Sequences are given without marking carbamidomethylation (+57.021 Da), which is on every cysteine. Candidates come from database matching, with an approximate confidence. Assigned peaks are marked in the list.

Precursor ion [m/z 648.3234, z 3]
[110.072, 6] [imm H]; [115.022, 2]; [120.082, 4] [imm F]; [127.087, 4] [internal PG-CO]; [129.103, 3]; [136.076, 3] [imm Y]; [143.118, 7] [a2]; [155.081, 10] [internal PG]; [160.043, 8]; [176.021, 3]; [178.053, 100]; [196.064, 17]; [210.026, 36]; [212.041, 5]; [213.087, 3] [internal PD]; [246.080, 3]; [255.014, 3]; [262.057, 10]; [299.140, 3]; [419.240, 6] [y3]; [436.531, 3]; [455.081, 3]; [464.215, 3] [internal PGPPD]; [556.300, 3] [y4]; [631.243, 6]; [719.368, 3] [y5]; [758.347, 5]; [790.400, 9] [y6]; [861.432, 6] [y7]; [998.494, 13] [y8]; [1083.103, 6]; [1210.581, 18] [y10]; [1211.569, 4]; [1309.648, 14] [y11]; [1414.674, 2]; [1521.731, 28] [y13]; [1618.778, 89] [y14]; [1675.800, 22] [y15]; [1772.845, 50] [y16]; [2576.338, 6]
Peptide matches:
1) GLPGPPDVPDHAAYHPFR (99%)
Modified residues: none | Chemical formula: C90H127N25O24 | Precursor mass error: -0.1 ppm | Explained intensity: 57% | Cleavages seen: 12 of 17 | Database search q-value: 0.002 | Source protein: Inter-alpha-trypsin inhibitor heavy chain H4 (ITIH4, Q14624) | Residues: 671-688 | Precursor neutral mass: 1941.948 Da

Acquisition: The sample under study is from Homo sapiens. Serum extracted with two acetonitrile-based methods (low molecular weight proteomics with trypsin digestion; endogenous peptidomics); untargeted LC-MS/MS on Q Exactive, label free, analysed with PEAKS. Recorded for this sample: material: serum. Digestion: none; peptides measured without protease treatment. Which instrument? Q Exactive.